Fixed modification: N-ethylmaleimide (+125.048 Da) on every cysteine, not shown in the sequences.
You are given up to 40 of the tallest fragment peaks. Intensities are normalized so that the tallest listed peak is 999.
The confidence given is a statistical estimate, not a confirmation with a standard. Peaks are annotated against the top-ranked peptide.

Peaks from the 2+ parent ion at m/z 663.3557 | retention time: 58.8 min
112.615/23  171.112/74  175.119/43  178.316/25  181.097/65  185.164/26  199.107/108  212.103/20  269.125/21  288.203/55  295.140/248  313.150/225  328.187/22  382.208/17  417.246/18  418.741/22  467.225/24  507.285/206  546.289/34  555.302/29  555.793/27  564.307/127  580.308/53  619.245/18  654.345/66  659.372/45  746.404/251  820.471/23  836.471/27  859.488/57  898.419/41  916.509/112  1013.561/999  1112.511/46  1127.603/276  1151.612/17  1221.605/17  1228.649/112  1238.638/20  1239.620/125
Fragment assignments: {"175.119": "y1+ +R", "288.203": "y2+ +L", "417.246": "y3+ +E", "546.289": "y4+ +E", "659.372": "y5+ +L", "746.404": "y6+ +S", "859.488": "y7+ +I", "916.509": "y8+ +G", "1013.561": "y9+ +P", "507.285": "y9++", "1127.603": "y10+ +N", "564.307": "y10++", "1228.649": "y11+ +T", "199.107": "b2+ +PT", "313.150": "b3+ +N", "467.225": "b5+ +PG", "580.308": "b6+ +I", "555.302": "y10-H2O++", "555.793": "y10-NH3++", "181.097": "b2-H2O+", "295.140": "b3-H2O+", "171.112": "a2+", "654.345": "p-H2O++", "212.103": "int. NP", "269.125": "int. NPG", "382.208": "int. NPGI"}
Rank 1: PTNPGISLEELR
Estimated confidence: 0.99
Chemical formula: C57H96N16O20
Matched intensity: 88%
Neutral mass: 1324.697 Da
Specificity: one end was not made by the enzyme

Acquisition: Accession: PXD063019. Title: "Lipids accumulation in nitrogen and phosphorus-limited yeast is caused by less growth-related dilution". Organisms in this study: Yarrowia lipolytica and Rhodotorula toruloides. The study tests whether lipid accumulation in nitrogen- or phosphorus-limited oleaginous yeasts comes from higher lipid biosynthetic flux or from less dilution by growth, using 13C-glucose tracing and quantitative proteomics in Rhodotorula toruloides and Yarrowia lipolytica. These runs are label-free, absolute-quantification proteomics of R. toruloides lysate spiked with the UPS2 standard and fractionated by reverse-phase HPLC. Digestion enzyme: trypsin. Fragmentation technique: HCD.